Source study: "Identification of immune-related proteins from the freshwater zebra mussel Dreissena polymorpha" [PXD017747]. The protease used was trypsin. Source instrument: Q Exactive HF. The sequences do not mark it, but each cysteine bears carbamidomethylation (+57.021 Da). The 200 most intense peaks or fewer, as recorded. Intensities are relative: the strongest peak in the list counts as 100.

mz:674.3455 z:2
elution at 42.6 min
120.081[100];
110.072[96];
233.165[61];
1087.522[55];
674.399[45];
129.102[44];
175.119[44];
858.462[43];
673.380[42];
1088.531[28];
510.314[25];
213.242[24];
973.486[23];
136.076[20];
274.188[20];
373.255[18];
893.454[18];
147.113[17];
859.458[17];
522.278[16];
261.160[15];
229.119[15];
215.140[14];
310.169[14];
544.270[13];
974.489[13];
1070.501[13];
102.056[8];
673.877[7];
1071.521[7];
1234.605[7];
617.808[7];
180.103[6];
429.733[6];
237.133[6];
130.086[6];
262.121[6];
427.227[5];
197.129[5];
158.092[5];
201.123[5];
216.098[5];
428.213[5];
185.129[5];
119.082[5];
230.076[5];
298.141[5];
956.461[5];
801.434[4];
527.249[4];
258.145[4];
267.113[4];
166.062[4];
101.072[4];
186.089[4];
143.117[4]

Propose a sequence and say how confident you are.
LFNDGQYHVVR (confident)

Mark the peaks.
120.08: Imm-F | 110.07: Imm-H | 233.17: a2 | 1087.52: y9 | 175.12: y1 | 858.46: y7 | 1088.53: y9+i | 510.31: y4 | 973.49: y8 | 136.08: Imm-Y | 274.19: y2 | 373.26: y3 | 859.46: y7+i | 261.16: b2 | 544.27: y9^2 | 974.49: y8+i | 1070.50: y9-NH3 | 1234.61: y10 | 617.81: y10^2 | 429.73: y7^2 | 237.13: int(HV) | 262.12: int(FN) | 158.09: y1-NH3 | 230.08: int(ND) | 956.46: y8-NH3 | 801.43: y6 | 101.07: Imm-Q | 186.09: int(GQ)